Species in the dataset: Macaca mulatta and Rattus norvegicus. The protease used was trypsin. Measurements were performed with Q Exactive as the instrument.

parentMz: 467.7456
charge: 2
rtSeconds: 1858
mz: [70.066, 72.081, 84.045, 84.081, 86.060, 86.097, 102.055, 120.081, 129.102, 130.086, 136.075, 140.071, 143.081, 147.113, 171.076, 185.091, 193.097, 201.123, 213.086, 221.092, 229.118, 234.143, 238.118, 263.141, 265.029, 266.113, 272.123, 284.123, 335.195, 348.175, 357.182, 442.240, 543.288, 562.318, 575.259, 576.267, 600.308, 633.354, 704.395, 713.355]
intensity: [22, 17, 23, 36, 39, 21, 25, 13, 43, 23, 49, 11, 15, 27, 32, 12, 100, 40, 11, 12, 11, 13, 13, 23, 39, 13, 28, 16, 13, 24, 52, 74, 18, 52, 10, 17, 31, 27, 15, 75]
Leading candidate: ETAAGGLTSK
Reliability: 99%
Modifications: none | Monoisotopic mass: 933.4767 Da | Precursor error: -0.1 ppm | Source protein: Symplekin (SYMPK, I0FJW9) | Residues: 1230-1239 | Organism: Macaca mulatta | Order not fixed by the main ion series: E1-T2, G5-L7
Peak annotations: 84.045 [immonium E-H2O]; 84.081 [immonium K-NH3]; 86.097 [immonium L/I]; 102.055 [a1]; 129.102 [y1-H2O]; 130.086 [y1-NH3]; 147.113 [y1]; 213.086 [b2-H2O]; 234.143 [y2]; 284.123 [b3-H2O]; 335.195 [y3]; 562.318 [y6]; 600.308 [b7]; 633.354 [y7]; 704.395 [y8]